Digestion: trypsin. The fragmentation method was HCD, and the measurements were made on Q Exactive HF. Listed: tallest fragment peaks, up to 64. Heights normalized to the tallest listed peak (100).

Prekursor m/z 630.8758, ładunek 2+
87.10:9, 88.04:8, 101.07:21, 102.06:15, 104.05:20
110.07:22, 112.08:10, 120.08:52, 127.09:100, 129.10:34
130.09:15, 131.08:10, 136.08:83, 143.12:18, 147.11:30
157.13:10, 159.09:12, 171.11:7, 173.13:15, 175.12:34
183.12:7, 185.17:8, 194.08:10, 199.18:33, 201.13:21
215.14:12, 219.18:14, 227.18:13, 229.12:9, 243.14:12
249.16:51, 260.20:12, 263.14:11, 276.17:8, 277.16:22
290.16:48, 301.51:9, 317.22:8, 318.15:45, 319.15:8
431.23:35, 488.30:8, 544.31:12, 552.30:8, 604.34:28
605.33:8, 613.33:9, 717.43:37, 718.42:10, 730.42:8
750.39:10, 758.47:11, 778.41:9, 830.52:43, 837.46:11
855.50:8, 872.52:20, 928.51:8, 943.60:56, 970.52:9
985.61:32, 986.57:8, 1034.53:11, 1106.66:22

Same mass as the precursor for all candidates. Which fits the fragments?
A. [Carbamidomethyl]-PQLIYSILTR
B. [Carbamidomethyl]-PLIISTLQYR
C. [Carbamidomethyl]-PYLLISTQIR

Answer: C
The matched b and y ions number 3 for A, 2 for B and 9 for C.

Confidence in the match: 0.85
Ions assigned: [(101.07, "immonium Q"), (127.09, "a1"), (136.08, "immonium Y"), (173.13, "internal IS-28"), (175.12, "y1"), (183.12, "internal IS-18"), (199.18, "internal LL-28"), (201.13, "internal IS"), (227.18, "internal LL"), (290.16, "a2"), (318.15, "b2"), (431.23, "b3"), (544.31, "b4"), (604.34, "y5"), (717.43, "y6"), (830.52, "y7"), (943.60, "y8"), (1106.66, "y9")]